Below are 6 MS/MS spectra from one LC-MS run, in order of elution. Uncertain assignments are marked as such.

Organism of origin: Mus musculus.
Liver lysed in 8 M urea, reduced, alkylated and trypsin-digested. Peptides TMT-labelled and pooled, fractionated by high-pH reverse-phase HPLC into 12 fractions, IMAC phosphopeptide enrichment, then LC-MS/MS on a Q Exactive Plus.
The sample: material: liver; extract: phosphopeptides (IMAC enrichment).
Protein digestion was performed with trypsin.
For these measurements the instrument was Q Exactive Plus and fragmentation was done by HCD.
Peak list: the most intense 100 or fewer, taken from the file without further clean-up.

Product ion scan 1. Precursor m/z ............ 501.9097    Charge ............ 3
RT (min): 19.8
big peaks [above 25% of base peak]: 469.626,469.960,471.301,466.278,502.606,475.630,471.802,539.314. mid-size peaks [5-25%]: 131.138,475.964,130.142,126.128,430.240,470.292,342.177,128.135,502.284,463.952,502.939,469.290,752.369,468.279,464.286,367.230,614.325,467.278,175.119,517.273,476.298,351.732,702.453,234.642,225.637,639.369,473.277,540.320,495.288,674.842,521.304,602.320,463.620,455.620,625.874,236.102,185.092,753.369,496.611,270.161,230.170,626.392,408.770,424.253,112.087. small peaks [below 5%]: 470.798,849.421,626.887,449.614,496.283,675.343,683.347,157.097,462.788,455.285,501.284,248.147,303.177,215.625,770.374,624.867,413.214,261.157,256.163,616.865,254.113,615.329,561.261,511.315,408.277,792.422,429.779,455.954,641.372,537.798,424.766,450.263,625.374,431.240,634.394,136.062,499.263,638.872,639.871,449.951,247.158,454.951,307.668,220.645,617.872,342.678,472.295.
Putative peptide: (+229.16)-HTAPSS(+79.97)PSPGTR, 0.95
Matched intensity: 28%
Taxon: Mus musculus
Observed mass: 1502.707 Da
Order taken from the database: P4-S6, P9-T11
Peaks accounted for: b3+ (539.314), reporter ion (131.138), reporter ion (130.142), reporter ion (126.128), y4+ (430.240), y7-H3PO4++ (342.177), reporter ion (128.135), b2+ (468.279), b1+ (367.230), y6+ (614.325), y1+ (175.119), y5+ (517.273), b2++ (234.642), b2-H2O++ (225.637), b3+ isotope (540.320), b3-H2O+ (521.304), b3++ (270.161), cleaved tag (230.170), R-NH3 immonium (112.087), y7-H3PO4+ (683.347), y4++ (215.625), y8-H3PO4+ (770.374), y4-NH3+ (413.214), b3-H2O++ (261.157), y6+ isotope (615.329), a3+ (511.315), b6-H3PO4+ (792.422), b2-H2O+ (450.263), y4+ isotope (431.240), y5-H2O+ (499.263), y6++ (307.668), y7-H3PO4++ isotope (342.678)

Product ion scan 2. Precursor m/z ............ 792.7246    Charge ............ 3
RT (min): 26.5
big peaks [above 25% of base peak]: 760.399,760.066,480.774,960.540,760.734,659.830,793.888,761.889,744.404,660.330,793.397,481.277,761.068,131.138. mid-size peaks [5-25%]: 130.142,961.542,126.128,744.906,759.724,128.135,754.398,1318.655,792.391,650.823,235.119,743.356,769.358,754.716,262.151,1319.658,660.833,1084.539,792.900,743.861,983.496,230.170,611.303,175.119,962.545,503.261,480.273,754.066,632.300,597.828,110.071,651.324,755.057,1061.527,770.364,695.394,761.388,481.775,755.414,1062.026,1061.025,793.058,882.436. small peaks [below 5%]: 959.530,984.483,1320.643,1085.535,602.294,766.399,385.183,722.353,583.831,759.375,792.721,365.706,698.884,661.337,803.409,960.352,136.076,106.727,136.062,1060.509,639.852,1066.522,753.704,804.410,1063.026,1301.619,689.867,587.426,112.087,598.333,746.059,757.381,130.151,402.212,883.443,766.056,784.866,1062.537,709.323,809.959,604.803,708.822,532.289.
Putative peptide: (+229.16)-K(+229.16)EEDPHTTLHETAS(+79.97)SR, 0.90; alternatively (+229.16)-K(+229.16)EEDPHTTLHET(+79.97)ASSR, 0.10
Same sequence; the site is what is uncertain.
Matched intensity: 69%
Observed mass: 2375.152 Da
Order taken from the database: E2-D4, P5-H6, H10-S14
Peaks accounted for (best match): parent-H3PO4+++ isotope (760.399), parent-H3PO4+++ (760.066), b4++ (480.774), b4+ (960.540), parent-H3PO4+++ 2nd isotope (760.734), y12-H3PO4++ (659.830), y12-H3PO4++ isotope (660.330), b4++ isotope (481.277), parent-H3PO4+++ 3rd isotope (761.068), reporter ion (131.138), reporter ion (130.142), b4+ isotope (961.542), reporter ion (126.128), reporter ion (128.135), y12-H3PO4+ (1318.655), int. PH (235.119), y7-H3PO4+ (769.358), y2+ (262.151), y12-H3PO4+ isotope (1319.658), y12-H3PO4++ 2nd isotope (660.833), y10-H3PO4+ (1084.539), y9-H3PO4+ (983.496), cleaved tag (230.170), y11-H3PO4++ (611.303), y1+ (175.119), b4+ 2nd isotope (962.545), y5-H3PO4+ (503.261), y6-H3PO4+ (632.300), b6++ (597.828), H immonium (110.071), y7-H3PO4+ isotope (770.364), b4++ 2nd isotope (481.775), b9++ (755.414), parent+++ isotope (793.058), y8-H3PO4+ (882.436), y10-H3PO4+ isotope (1085.535), y7-H3PO4++ (385.183), parent+++ (792.721), b8++ (698.884), y12-H3PO4++ 3rd isotope (661.337), b7-NH3++ (639.852), b8-H2O++ (689.867), b1+ (587.426), R-NH3 immonium (112.087), b6++ isotope (598.333), y4-H3PO4+ (402.212), y8-H3PO4+ isotope (883.443), y12++ isotope (709.323), y12++ (708.822)

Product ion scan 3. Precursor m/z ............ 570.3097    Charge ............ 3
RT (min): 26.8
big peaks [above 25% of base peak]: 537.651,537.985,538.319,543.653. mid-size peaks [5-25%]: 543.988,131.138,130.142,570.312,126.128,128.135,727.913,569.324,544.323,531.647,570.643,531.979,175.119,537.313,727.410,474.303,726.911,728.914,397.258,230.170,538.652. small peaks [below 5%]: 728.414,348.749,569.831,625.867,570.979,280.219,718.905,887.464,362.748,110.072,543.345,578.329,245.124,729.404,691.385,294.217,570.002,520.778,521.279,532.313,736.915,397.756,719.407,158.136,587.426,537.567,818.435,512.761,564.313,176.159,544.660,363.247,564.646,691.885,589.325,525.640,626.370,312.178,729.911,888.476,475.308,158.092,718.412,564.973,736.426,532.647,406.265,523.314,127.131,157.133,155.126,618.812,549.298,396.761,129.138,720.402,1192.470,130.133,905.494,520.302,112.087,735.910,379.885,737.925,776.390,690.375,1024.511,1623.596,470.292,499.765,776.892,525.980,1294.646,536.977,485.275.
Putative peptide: (+229.16)-K(+229.16)HS(+79.97)QTDLVSR, 0.99
Matched intensity: 64%
Taxon: Mus musculus
Observed mass: 1707.907 Da
Order taken from the database: L7-S9
Peaks accounted for: parent-H3PO4+++ (537.651), parent-H3PO4+++ isotope (537.985), parent-H3PO4+++ 2nd isotope (538.319), reporter ion (131.138), reporter ion (130.142), parent+++ (570.312), reporter ion (126.128), reporter ion (128.135), parent+++ isotope (570.643), y1+ (175.119), y4+ (474.303), b3-H3PO4++ (397.258), cleaved tag (230.170), parent-H3PO4+++ 3rd isotope (538.652), b7-H3PO4++ (625.867), parent+++ 2nd isotope (570.979), y8-H3PO4+ (887.464), b2++ (362.748), H immonium (110.072), y2-NH3+ (245.124), b1++ (294.217), b3-H3PO4++ isotope (397.756), b1+ (587.426), y7+ (818.435), y9-H3PO4++ (512.761), parent-H2O+++ (564.313), b2++ isotope (363.247), parent-H2O+++ isotope (564.646), y5+ (589.325), b7-H3PO4++ isotope (626.370), y4+ isotope (475.308), y1-NH3+ (158.092), reporter ion (127.131), reporter ion (129.138), reporter ion (130.133), R-NH3 immonium (112.087), y6+ (690.375), y9-H3PO4+ (1024.511)

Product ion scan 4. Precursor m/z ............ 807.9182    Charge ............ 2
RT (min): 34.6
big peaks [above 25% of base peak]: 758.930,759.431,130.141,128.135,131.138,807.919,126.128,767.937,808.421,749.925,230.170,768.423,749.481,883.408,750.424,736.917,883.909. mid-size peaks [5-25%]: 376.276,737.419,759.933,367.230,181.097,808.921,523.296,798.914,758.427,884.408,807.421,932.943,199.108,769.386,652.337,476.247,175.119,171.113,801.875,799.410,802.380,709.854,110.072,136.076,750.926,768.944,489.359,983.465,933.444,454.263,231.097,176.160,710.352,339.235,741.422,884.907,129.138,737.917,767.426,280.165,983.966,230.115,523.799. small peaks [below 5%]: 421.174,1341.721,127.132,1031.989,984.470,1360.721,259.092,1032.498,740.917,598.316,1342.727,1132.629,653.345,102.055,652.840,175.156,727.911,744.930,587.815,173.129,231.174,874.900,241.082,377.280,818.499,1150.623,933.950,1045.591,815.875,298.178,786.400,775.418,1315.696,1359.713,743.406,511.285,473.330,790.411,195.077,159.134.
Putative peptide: (+229.16)-HSGSTS(+79.97)PYLK(+229.16), 0.98
Matched intensity: 54%
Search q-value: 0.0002
Taxon: Mus musculus
Observed mass: 1613.822 Da
Order taken from the database: T5-S6, P7-Y8
Peaks accounted for: parent-H3PO4++ (758.930), parent-H3PO4++ isotope (759.431), reporter ion (130.141), reporter ion (128.135), reporter ion (131.138), parent++ (807.919), reporter ion (126.128), parent++ isotope (808.421), cleaved tag (230.170), y4+ (749.481), y1+ (376.276), parent-H3PO4++ 2nd isotope (759.933), b1+ (367.230), parent++ 2nd isotope (808.921), parent-H2O++ (798.914), parent-H2O++ isotope (799.410), H immonium (110.072), Y immonium (136.076), y2+ (489.359), b2+ (454.263), a1+ (339.235), reporter ion (129.138), reporter ion (127.132), b4+ (598.316), cleaved tag isotope (231.174), y1+ isotope (377.280), y5-H3PO4+ (818.499), y9-H3PO4+ (1150.623), b3+ (511.285)

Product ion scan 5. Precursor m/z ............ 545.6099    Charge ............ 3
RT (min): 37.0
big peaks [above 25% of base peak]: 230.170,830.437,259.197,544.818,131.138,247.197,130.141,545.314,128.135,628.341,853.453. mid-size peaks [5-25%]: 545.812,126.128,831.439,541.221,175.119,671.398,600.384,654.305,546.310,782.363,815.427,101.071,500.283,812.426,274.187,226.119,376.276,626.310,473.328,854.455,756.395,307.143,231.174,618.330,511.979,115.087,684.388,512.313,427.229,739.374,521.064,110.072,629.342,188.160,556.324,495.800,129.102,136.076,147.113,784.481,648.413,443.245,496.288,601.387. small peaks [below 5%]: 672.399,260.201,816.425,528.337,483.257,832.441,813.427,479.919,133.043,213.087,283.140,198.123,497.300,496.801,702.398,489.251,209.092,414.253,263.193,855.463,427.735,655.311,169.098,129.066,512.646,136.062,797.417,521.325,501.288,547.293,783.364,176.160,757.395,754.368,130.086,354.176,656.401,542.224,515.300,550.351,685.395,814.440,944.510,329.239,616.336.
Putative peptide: (+229.16)-S(+79.97)SGLQPQGAPEVR, 0.60; alternatively (+229.16)-SS(+79.97)GLQPQGAPEVR, 0.40
Same sequence; the site is what is uncertain.
Taxon: Mus musculus
Observed mass: 1633.808 Da
Peaks accounted for (best match): cleaved tag (230.170), reporter ion (131.138), reporter ion (130.141), reporter ion (128.135), y6+ (628.341), y8+ (853.453), reporter ion (126.128), b3+ (541.221), y1+ (175.119), b4+ (654.305), b5+ (782.363), Q immonium (101.071), y4+ (500.283), y2+ (274.187), int. GAP (226.119), a4+ (626.310), y8+ isotope (854.455), y7+ (756.395), cleaved tag isotope (231.174), b5-H3PO4+ (684.388), y8++ (427.229), y7-NH3+ (739.374), y6+ isotope (629.342), b4-H3PO4+ (556.324), b3-H3PO4+ (443.245), y4-NH3+ (483.257), int. PQG (283.140), y8+ 2nd isotope (855.463), y8++ isotope (427.735), b4+ isotope (655.311), y4+ isotope (501.288), b5+ isotope (783.364), y7+ isotope (757.395), a5+ (754.368), int. QPQ (354.176), b3+ isotope (542.224), b5-H3PO4+ isotope (685.395)

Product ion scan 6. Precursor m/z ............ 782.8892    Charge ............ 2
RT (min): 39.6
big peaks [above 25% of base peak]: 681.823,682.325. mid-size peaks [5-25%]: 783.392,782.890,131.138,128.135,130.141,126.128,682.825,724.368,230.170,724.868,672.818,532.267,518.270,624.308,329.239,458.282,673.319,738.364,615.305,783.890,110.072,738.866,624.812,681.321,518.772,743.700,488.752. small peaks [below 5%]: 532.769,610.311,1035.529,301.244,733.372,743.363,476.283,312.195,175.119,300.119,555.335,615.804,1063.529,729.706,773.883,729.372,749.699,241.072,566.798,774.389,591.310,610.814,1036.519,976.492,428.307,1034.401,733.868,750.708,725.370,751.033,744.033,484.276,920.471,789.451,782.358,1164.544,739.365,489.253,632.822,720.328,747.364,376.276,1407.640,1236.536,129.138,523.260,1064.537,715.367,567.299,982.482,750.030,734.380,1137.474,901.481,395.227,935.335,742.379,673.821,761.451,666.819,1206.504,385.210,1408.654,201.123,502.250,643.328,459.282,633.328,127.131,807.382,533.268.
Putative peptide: (+229.16)-VVGGT(+79.97)VT(+79.97)GEK(+229.16), 0.90
Matched intensity: 26%
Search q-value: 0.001
Taxon: Mus musculus
Observed mass: 1563.764 Da
Order taken from the database: G3-E9
Peaks accounted for: parent++ isotope (783.392), parent++ (782.890), reporter ion (131.138), reporter ion (128.135), reporter ion (130.141), reporter ion (126.128), cleaved tag (230.170), b1+ (329.239), parent++ 2nd isotope (783.890), a1+ (301.244), parent-H2O++ (773.883), parent-H2O++ isotope (774.389), b2+ (428.307), y1+ (376.276), y9+ (1236.536), reporter ion (129.138), y7-H3PO4+ (982.482), y8+ (1137.474), reporter ion (127.131)